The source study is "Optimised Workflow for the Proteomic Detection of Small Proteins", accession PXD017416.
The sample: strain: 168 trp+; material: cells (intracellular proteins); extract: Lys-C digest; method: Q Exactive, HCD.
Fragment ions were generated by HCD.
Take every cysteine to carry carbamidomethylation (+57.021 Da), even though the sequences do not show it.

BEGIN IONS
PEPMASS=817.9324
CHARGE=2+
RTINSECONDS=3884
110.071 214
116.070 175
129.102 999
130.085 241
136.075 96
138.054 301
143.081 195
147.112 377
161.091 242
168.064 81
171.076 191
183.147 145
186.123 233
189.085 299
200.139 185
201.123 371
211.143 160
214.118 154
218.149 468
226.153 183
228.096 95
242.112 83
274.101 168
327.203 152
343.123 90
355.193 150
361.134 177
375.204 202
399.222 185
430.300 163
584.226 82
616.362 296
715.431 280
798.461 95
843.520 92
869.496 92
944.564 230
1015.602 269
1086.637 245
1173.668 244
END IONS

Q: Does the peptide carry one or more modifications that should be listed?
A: No, none.

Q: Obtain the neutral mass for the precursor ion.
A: From (m/z − 1.00728) × 2 we get 1633.850 Da.

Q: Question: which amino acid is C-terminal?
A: Residue: lysine (K).

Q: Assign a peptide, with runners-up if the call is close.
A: STGDTSAATKVGELVAK [high, 99%]

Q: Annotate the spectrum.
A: {"y1-H2O": 129.102, "y2": 218.149, "y1": 147.112, "y2-NH3": 201.123, "b2": 189.085, "y6": 616.362, "y7": 715.431, "y10": 1015.602, "y11": 1086.637, "y12": 1173.668, "a2": 161.091, "y1-NH3": 130.085, "y9": 944.564, "int(AA)": 143.081, "b2-H2O": 171.076, "int(VGEL)": 399.222, "y2-H2O": 200.139, "b4": 361.134, "int(TGD)": 274.101, "y4": 430.300, "b3-H2O": 228.096, "y8": 843.520, "b4-H2O": 343.123}

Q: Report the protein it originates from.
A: Large ribosomal subunit protein uL18 (rplR, P46899), residues 67 to 83.

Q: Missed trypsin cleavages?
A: 1 missed: after K10.

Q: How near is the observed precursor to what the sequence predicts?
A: Referenced to the computed m/z of 817.9334, the error is -1.2 ppm.